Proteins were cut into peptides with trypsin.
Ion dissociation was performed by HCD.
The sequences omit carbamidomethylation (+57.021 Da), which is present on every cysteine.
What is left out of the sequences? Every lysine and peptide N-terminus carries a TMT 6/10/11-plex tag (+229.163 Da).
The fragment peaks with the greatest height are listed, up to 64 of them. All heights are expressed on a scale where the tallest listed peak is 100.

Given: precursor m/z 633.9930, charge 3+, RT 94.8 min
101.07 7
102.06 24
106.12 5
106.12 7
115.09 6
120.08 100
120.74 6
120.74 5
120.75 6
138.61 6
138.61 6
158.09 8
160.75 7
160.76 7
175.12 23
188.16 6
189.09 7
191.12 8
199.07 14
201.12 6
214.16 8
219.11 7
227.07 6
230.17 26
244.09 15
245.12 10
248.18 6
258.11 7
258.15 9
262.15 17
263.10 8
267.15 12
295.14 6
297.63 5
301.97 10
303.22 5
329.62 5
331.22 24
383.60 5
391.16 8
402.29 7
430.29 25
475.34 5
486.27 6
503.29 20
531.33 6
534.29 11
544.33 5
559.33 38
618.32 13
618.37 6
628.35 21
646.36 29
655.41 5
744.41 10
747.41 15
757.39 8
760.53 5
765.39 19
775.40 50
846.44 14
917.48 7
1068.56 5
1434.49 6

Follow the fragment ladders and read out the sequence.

Since the precursor at m/z 633.9930 has charge 3+, its neutral mass is 1898.957 Da.

Take water plus a proton (19.018) as the start and read the y series from the C-terminus:
y1 175.12: +156.10 = R
y2 262.15: +87.03 = S
y4 503.29: +241.14 = a gap that may be L/I + Q (this step gives no order)
y5 618.32: +115.03 = D
y6 765.39: +147.07 = F
Remaining mass between the last y ion and MH+: 1134.57 = a stretch that the mass alone does not identify

Stepping through the b ions from the N-terminus, beginning from a proton (1.007):
b1 331.22: +330.21 = T with the terminal +229.16
b2 430.29: +99.07 = V
b3 559.33: +129.04 = E
b4 646.36: +87.03 = S
b5 775.40: +129.04 = E
b6 846.44: +71.04 = A
b7 917.48: +71.04 = A

b 917.48 plus y 765.39 differs from the neutral mass plus two protons by 218.10 = a gap that may be A + F (this step gives no order)

These singly charged ions give only part of the sequence: TVESEAA(218.10 Da)FD(241.14 Da)SR.

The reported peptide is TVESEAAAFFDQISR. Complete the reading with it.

AF weighs 218.106, for the gap of 218.10.
QI weighs 241.143, for the gap of 241.14.
Total: 1898.958 Da calculated, 1898.957 Da from the precursor.

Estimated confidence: very strong, 99%
Marked peaks: 120.08 is immonium F, 775.40 is b5, 559.33 is b3, 646.36 is b4, 230.17 is whole tag, 430.29 is b2, 331.22 is b1, 102.06 is immonium E, 175.12 is y1, 628.35 is b4-H2O, 503.29 is y4, 765.39 is y6, 262.15 is y2, 747.41 is a5, 244.09 is internal DQ, 846.44 is b6, 618.32 is y5, 267.15 is internal FF-CO, 245.12 is y2-NH3, 191.12 is internal AF-CO, 158.09 is y1-NH3, 757.39 is b5-H2O, 263.10 is internal FD, 391.16 is internal FDQ, 101.07 is immonium Q, 219.11 is internal AF, 402.29 is a2, 917.48 is b7, 201.12 is internal IS, 618.37 is a4, 486.27 is y4-NH3, 295.14 is internal FF, 531.33 is a3, 303.22 is a1